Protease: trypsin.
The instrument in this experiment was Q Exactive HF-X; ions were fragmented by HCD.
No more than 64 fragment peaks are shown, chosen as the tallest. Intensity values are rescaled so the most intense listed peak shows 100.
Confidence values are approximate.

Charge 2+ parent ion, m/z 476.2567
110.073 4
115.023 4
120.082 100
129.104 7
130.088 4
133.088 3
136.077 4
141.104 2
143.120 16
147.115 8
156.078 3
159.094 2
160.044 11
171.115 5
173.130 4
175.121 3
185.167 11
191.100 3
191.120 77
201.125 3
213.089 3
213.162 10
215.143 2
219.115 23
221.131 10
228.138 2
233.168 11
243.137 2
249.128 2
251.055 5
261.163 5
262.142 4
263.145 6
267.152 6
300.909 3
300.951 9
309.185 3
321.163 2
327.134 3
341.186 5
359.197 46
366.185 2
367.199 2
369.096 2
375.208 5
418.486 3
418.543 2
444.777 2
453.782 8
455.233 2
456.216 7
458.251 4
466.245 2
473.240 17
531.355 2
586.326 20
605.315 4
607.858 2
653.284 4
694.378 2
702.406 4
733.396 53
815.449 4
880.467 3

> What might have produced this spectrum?
AFFLNPDK (confidence 99%)

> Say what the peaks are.
ion	m/z
imm F	120.082
y1-H2O+	129.104
y1-NH3+	130.088
y1+	147.115
a2+	191.120
internal PD	213.089
b2+	219.115
internal LN	228.138
internal FL-CO	233.168
internal FL	261.163
y2+	262.142
internal NPD	327.134
y3-H2O+	341.186
y3+	359.197
b3+	366.185
y6++	367.199
internal FLN	375.208
y4-H2O+	455.233
y4-NH3+	456.216
y4+	473.240
y5+	586.326
y6+	733.396
y7+	880.467

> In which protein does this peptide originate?
TetR/AcrR family transcriptional regulator (KII88_06100, A0AB35G0H9, Leuconostoc gelidum), residues 150 to 157 (shared; other genes: 2).

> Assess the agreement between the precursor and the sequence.
The m/z calculates to 476.2504, so the error is +13.3 ppm.